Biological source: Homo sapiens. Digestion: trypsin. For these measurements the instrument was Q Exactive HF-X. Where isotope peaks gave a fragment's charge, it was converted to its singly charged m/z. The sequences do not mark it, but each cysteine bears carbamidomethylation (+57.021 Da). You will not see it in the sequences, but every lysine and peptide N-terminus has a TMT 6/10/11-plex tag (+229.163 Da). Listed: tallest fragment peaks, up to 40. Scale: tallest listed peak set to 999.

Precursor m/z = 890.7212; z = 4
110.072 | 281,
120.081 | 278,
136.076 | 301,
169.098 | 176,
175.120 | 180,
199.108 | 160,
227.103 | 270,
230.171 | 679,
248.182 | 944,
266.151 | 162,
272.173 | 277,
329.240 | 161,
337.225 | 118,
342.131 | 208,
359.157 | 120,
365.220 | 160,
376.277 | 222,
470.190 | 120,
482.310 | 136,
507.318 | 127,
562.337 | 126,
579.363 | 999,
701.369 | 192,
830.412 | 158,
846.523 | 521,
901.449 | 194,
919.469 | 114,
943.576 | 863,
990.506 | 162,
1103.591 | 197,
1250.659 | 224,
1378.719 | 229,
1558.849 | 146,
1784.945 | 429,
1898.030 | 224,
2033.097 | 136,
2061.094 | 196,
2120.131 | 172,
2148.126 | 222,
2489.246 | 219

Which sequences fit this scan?
VQEDEAPPRPPLPELYSPEDQPPAVPPLPR, firm, 99%

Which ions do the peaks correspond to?
- imm. Y, 136.076
- int AP, 169.098
- y1, 175.120
- int PE-CO, 199.108
- int PE, 227.103
- intact tag, 230.171
- int APP, 266.151
- y2, 272.173
- b1, 329.240
- int PED, 342.131
- int PPAV, 365.220
- int PEDQ, 470.190
- y4, 482.310
- y5-NH3, 562.337
- y5, 579.363
- b4, 701.369
- b5, 830.412
- y8, 846.523
- b6, 901.449
- y9, 943.576
- b12, 1558.849
- b14, 1784.945
- b15, 1898.030
- a16, 2033.097
- b16, 2061.094
- a17, 2120.131
- b17, 2148.126
- b20, 2489.246

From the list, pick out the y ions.
y1, y2, y4, y5, y8 and y9.

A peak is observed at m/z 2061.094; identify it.
The ion b16 accounts for m/z 2061.094: the first 16 residues (VQEDEAPPRPPLPELY), charge 1+.

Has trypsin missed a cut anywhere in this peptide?
Count: 0.